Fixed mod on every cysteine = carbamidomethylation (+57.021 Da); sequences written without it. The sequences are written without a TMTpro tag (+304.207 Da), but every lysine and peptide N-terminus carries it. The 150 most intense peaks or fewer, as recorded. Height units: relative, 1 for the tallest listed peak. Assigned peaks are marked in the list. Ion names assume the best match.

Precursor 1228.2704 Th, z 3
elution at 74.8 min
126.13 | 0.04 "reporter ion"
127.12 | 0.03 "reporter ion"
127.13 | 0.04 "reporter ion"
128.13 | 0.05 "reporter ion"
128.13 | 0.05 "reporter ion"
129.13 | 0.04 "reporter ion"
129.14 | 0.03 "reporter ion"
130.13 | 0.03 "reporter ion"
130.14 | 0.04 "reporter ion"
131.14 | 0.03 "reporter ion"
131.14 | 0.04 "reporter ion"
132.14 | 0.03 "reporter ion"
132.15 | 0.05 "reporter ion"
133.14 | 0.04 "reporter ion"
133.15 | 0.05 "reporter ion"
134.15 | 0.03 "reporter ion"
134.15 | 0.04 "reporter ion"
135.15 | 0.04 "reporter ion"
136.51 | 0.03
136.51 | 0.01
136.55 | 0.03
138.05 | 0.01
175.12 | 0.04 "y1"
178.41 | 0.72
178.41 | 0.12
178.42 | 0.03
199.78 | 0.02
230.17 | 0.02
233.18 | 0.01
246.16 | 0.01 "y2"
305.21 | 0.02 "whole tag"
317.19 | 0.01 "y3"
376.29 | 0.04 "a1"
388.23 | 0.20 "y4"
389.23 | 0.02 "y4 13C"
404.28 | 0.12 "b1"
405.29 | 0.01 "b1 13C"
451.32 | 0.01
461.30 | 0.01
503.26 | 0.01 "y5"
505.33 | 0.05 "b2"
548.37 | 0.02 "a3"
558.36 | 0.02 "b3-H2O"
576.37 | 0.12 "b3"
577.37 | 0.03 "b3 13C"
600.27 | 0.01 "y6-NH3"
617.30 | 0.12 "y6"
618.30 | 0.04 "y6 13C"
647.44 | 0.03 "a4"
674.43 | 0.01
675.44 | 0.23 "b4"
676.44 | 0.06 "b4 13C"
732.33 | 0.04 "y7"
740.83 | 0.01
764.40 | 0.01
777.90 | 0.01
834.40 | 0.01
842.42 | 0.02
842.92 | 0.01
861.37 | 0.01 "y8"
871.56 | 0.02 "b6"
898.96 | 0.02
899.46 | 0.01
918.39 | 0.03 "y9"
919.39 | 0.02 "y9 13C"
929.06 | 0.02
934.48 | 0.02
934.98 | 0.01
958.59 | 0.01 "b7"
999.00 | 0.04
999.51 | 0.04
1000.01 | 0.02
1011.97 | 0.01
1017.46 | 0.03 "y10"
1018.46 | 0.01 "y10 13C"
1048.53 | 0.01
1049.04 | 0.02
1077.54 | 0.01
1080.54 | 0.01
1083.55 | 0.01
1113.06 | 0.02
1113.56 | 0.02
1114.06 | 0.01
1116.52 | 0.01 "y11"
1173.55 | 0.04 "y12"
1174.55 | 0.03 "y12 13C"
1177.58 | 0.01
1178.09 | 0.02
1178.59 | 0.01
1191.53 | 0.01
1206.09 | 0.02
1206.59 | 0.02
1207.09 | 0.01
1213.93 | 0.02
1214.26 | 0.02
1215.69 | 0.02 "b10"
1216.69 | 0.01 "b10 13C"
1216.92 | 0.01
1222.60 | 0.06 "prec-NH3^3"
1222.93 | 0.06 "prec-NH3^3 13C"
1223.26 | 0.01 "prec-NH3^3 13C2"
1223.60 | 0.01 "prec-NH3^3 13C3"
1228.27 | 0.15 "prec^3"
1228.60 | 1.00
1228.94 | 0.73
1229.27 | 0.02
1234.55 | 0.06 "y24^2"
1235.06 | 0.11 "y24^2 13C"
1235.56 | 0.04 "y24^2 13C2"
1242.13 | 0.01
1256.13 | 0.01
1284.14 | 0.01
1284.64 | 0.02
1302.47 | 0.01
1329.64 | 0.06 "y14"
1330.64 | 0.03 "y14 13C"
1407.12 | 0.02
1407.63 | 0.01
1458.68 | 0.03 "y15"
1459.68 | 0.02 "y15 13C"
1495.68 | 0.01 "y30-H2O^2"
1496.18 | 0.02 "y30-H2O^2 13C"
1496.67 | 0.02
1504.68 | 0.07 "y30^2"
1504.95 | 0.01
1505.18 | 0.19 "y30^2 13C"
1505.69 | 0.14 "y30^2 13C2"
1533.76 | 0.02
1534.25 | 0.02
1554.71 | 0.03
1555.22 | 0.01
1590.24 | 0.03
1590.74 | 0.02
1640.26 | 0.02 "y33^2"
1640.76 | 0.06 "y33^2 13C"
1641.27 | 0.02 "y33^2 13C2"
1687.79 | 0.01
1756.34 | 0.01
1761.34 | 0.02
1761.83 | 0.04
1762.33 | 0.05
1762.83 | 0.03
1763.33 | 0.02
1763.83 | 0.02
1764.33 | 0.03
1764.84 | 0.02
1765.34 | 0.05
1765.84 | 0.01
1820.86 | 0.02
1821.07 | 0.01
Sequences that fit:
1. VTAVPVSAADSTEELAEVEEGVGVVGEDNDAAAR, carrying a sodium ion in place of a proton (+21.982 Da) at an undetermined site | 90%
From protein: M-phase phosphoprotein 8 (MPHOSPH8, Q99549)
Location: 10-43
Organism: Homo sapiens
Measured neutral mass: 3681.789 Da

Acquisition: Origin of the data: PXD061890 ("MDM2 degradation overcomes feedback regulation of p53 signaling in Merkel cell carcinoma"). The sample was taken from Homo sapiens. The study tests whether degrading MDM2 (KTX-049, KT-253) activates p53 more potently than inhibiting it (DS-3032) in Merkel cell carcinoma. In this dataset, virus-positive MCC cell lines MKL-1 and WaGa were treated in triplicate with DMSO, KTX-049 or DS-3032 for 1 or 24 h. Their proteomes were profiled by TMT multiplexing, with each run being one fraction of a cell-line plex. Cells lysed in 8 M urea/EPPS, reduced (TCEP), alkylated (iodoacetamide), methanol-chloroform precipitated, trypsin digested, TMT labelled and fractionated; analysed on Orbitrap Fusion Lumos. Peptides were generated by digestion with trypsin. Instrument and fragmentation method: Orbitrap Fusion Lumos, HCD.